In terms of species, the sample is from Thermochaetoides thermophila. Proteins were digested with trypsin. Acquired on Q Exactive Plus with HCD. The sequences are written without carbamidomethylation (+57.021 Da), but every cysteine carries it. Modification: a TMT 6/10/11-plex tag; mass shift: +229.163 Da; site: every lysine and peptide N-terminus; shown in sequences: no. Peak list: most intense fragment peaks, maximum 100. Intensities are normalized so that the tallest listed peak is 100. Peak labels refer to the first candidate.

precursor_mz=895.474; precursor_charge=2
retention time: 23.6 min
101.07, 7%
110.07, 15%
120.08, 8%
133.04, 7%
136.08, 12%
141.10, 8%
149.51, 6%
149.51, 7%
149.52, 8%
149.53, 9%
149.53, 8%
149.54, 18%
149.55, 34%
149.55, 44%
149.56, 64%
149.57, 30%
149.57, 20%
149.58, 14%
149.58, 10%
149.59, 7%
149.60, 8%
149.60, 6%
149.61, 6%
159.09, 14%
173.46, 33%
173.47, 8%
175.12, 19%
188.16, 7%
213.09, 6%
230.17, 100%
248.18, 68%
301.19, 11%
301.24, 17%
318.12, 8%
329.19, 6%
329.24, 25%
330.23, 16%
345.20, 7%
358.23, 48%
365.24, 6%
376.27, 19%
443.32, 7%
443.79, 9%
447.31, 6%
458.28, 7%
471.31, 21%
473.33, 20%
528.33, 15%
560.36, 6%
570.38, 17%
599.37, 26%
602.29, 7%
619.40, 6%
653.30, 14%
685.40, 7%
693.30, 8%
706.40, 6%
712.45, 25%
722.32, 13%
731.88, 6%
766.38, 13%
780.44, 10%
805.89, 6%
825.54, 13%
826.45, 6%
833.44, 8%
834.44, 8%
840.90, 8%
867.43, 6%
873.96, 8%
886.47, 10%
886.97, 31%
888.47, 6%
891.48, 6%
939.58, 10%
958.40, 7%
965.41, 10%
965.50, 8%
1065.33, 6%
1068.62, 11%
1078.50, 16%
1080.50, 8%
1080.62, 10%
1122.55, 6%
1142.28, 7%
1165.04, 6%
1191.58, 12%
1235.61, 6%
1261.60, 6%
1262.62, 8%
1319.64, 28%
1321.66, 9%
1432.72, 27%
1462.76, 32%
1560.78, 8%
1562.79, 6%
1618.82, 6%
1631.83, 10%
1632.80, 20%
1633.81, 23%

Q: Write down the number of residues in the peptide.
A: Number of residues: 14.

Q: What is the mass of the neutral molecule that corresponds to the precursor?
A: A neutral mass of 1788.933 Da follows from (m/z − 1.00728) × 2.

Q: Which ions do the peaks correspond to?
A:
  175.12 y1
  722.32 y6
  965.41 y8
  1078.50 y9
  1191.58 y10
  1262.62 y11
  1319.64 y12
  1432.72 y13
  358.23 b1
  471.31 b2
  528.33 b3
  599.37 b4
  712.45 b5
  825.54 b6
  939.58 b7
  1068.62 b8
  318.12 y2-NH3
  330.23 a1
  443.32 a2
  886.47 prec-H2O²⁺
  886.97 prec-NH3²⁺
  101.07 Imm-Q
  133.04 Imm-C(cam)
  230.17 whole tag

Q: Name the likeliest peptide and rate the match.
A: QLGALLNETQASCR
P(correct): 99%
Alternative assignments: n/a

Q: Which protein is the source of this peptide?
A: Galactokinase (CTHT_0031320, G0S4K4, Chaetomium thermophilum), residues 419 to 432.